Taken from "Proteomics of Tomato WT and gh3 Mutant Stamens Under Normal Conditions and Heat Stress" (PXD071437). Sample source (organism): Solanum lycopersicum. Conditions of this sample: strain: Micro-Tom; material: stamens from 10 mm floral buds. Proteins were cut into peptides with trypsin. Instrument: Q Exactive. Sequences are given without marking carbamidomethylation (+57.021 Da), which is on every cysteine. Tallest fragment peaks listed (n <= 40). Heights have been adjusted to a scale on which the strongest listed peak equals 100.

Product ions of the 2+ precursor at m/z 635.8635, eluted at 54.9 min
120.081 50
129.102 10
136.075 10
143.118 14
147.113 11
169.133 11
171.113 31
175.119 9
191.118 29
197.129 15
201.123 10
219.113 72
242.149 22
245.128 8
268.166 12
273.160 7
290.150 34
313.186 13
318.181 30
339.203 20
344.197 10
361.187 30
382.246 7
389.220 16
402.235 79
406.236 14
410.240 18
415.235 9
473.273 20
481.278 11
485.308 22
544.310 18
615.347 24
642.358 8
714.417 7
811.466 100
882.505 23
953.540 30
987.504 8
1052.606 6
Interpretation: FAVAAPVAAAPSAK
Conf.: firm, 99%
Modifications: none; Formula: C59H95N15O16; Theoretical neutral mass: 1269.7081 Da; Precursor error: +3.4 ppm; Backbone bonds with an ion: 10 of 13; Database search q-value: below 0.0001; From protein: 60S acidic ribosomal protein P0 (LOC101258269, A0A3Q7H439); Taxon: Solanum lycopersicum; Stretches of unproven order: F1-A2, P11-A13
Explained peaks:
- y1, 147.113
- y4, 402.235
- y5, 473.273
- y6, 544.310
- y7, 615.347
- y8, 714.417
- y9, 811.466
- y9^2, 406.236
- y10, 882.505
- y11, 953.540
- y12, 1052.606
- b2, 219.113
- b3, 318.181
- b4, 389.220
- y1-H2O, 129.102
- y2-NH3, 201.123
- a2, 191.118
- int AV-CO, 143.118
- int PV-CO, 169.133
- int AV, 171.113
- int PV, 197.129
- int AVA, 242.149
- int APV, 268.166
- int AVAA, 313.186
- int VAAP, 339.203
- int PVAAA, 410.240
- imm. F, 120.081